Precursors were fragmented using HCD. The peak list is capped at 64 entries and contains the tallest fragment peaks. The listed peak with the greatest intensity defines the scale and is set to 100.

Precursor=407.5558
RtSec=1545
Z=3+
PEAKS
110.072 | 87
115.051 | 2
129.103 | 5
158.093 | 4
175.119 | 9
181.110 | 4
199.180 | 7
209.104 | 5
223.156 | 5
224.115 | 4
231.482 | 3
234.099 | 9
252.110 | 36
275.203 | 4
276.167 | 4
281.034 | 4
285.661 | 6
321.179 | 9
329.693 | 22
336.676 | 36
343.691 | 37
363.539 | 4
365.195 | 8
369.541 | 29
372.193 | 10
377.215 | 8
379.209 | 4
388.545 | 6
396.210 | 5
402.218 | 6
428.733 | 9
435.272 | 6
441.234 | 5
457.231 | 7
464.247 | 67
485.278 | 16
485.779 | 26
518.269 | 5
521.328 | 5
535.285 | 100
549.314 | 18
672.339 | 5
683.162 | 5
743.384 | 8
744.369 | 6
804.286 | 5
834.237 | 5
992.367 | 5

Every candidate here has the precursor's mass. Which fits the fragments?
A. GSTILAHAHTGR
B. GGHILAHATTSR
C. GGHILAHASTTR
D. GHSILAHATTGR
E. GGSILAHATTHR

C
The counts of b and y ions that match are 1 for A, 15 for B, 17 for C, 1 for D and 2 for E.

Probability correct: 0.99
Assignments:
  110.072 imm(H)
  115.051 b2
  158.093 y1-NH3
  175.119 y1
  181.110 internal AH-CO
  209.104 internal AH
  224.115 a3
  234.099 b3-H2O
  252.110 b3
  276.167 y2
  336.676 y6^2+
  343.691 b7^2+
  365.195 b4
  369.541 y10^3+
  372.193 y7^2+
  377.215 y3
  379.209 b8^2+
  388.545 y11^3+
  428.733 y8^2+
  435.272 internal HILA
  464.247 y4
  485.278 y9^2+
  535.285 y5
  549.314 b6
  672.339 y6
  743.384 y7